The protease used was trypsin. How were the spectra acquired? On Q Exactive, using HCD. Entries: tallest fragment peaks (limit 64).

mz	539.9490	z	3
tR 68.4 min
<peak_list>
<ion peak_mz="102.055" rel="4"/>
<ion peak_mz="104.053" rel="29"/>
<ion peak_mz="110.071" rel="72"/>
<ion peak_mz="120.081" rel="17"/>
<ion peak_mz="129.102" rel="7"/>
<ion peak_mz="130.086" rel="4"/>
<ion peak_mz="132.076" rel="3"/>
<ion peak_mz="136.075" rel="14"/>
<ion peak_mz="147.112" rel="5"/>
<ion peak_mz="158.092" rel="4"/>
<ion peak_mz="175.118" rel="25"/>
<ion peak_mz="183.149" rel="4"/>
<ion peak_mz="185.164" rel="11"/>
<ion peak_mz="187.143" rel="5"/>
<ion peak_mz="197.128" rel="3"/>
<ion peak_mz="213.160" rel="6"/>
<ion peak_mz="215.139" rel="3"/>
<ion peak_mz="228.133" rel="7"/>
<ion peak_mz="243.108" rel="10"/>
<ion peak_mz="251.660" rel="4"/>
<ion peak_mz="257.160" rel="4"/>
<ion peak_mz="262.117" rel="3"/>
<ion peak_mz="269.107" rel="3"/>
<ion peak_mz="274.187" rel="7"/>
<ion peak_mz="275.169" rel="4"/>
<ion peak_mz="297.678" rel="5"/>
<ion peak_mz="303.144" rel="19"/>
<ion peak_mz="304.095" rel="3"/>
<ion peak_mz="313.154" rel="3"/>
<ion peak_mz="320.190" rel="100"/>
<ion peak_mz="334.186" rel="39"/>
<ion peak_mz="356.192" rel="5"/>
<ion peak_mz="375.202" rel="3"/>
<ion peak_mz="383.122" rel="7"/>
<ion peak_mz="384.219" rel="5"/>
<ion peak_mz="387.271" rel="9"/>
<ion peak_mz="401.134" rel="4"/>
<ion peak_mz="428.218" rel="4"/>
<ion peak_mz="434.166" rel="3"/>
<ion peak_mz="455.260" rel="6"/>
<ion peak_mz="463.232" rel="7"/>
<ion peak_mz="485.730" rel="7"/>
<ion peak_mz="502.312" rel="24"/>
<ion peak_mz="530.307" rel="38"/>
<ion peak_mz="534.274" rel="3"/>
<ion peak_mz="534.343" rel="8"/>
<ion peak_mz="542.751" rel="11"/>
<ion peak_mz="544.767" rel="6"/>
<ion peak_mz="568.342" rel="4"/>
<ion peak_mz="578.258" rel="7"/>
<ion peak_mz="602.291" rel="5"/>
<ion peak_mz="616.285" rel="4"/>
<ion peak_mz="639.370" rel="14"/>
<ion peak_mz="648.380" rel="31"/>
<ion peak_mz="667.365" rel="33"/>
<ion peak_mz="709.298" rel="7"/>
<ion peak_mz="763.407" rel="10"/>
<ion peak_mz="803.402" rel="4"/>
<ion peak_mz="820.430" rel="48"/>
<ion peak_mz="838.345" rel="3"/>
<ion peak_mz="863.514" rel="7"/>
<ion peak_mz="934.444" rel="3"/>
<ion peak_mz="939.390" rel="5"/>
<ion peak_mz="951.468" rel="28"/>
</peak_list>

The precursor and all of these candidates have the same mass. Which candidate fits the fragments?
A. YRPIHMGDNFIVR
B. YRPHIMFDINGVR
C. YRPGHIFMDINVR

Option A.

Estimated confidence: almost certain, 99%
Fragment assignments: Imm-M (104.053), Imm-H (110.071), Imm-F (120.081), Imm-Y (136.075), y1-NH3 (158.092), y1 (175.118), IV-CO internal (185.164), IV internal (213.160), y2-NH3 (257.160), NF internal (262.117), HM internal (269.107), y2 (274.187), b2-NH3 (303.144), MGD internal (304.095), b5++ (334.186), NFI internal (375.202), y3 (387.271), b7++ (428.218), GDNF internal (434.166), b8++ (485.730), a4 (502.312), b4 (530.307), p-NH3+++ (534.274), y4 (534.343), b9++ (542.751), y9++ (544.767), b10++ (616.285), a5 (639.370), y5 (648.380), b5 (667.365), y6 (763.407), y7-NH3 (803.402), y7 (820.430), y8-NH3 (934.444), y8 (951.468)